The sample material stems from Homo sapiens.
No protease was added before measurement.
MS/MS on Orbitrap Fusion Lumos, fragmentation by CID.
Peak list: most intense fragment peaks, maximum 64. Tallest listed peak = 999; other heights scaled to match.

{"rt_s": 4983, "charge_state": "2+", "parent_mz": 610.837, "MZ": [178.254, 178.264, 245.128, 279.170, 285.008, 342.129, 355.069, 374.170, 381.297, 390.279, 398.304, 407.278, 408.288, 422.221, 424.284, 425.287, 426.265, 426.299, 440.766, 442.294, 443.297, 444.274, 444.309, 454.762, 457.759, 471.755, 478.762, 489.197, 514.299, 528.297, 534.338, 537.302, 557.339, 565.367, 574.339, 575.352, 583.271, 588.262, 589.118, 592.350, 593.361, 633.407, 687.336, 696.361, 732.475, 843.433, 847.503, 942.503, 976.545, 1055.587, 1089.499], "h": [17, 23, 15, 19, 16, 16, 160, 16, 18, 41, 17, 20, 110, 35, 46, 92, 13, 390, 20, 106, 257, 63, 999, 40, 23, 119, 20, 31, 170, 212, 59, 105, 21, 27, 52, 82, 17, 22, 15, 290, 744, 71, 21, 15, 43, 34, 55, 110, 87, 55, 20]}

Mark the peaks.
279.170 [y2 +IF], 534.338 [y4 +RV], 633.407 [y5 +V], 732.475 [y6 +V], 847.503 [y7 +D], 976.545 [y8 +E], 537.302 [y9^2 +P], 245.128 [b2 +FP], 374.170 [b3 +E], 489.197 [b4 +D], 588.262 [b5 +V], 687.336 [b6 +V], 843.433 [b7 +R], 422.221 [b7^2], 942.503 [b8 +V], 471.755 [b8^2], 1055.587 [b9 +I], 528.297 [b9^2], 342.129 [PED internal], 696.361 [PEDVVR internal]

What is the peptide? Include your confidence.
FPEDVVRVIF (firm, 99%)

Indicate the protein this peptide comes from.
FYVE, RhoGEF and PH domain-containing protein 2 (FGD2, Q7Z6J4), residues 142 to 151.

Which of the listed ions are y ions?
y2, y4, y5, y6, y7, y8 and y9.